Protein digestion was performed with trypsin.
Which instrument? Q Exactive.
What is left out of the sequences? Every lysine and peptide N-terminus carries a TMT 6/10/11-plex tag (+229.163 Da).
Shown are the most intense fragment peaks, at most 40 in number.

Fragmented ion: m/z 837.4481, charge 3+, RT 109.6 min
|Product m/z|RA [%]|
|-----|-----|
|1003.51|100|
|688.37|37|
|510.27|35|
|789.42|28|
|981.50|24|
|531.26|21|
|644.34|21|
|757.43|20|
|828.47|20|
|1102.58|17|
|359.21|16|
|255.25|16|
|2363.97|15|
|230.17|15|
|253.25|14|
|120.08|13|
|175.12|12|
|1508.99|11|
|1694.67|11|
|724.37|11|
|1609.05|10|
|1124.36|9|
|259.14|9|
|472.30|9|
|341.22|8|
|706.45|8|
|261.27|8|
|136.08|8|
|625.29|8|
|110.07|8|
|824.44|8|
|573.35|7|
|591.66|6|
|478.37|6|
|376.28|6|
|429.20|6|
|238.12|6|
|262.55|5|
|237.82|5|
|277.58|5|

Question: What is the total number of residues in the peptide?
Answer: The peptide has 21 residues.

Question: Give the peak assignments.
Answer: {"120.08": "F immonium", "175.12": "y1", "230.17": "tag ion", "259.14": "y2-NH3", "359.21": "b1", "472.30": "b2", "510.27": "y4", "573.35": "b3", "625.29": "y5", "688.37": "b4", "724.37": "y6", "789.42": "b5", "981.50": "y9", "1003.51": "b7", "1102.58": "b8"}

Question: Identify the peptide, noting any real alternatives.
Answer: ELTDTVDVVNTISAVVDSFTR [99%]